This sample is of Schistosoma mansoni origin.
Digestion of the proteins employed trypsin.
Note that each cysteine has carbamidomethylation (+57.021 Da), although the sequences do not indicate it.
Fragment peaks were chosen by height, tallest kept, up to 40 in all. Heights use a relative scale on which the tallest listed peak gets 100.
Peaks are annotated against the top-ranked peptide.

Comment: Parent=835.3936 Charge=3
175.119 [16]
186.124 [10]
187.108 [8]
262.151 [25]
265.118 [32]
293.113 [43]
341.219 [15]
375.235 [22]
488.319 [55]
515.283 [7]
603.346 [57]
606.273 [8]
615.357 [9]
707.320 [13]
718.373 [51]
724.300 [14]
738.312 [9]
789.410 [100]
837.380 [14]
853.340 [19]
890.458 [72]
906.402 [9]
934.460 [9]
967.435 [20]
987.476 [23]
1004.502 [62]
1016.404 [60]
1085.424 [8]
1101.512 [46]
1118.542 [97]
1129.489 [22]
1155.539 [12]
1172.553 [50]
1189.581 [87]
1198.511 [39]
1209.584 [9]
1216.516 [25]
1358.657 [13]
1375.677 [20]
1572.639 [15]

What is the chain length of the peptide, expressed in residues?
The peptide is 22 residues long.

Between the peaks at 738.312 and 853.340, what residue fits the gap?
The residue mass of aspartate (D) is 115.027, which matches the gap of 115.028.

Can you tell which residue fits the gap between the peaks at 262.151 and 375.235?
The distance between the peaks is 113.084, which fits the residue mass of leucine or isoleucine (L/I), 113.084.

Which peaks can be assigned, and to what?
y1 +R = 175.119 | y2 +S = 262.151 | y3 +I = 375.235 | y4 +I = 488.319 | y5 +D = 603.346 | y6 +D = 718.373 | y7 +A = 789.410 | y8 +T = 890.458 | y9 +N = 1004.502 | y10 +N = 1118.542 | y11 +A = 1189.581 | y13 +SV = 1375.677 | b2 +YE = 293.113 | b6 = 738.312 | b7 +D = 853.340 | b8 +Y = 1016.404 | b9 +I = 1129.489 | b10 +S = 1216.516 | y9-NH3 = 987.476 | y10-NH3 = 1101.512 | y11-NH3 = 1172.553 | y13-NH3 = 1358.657 | b10-H2O = 1198.511 | a2 = 265.118 | internal GK = 186.124 | internal SV = 187.108

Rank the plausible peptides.
YEMGKEDYISVANNTADDIISR (confidence 0.99)

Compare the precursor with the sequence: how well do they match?
Calculation gives m/z 835.3918, hence an error of +2.1 ppm.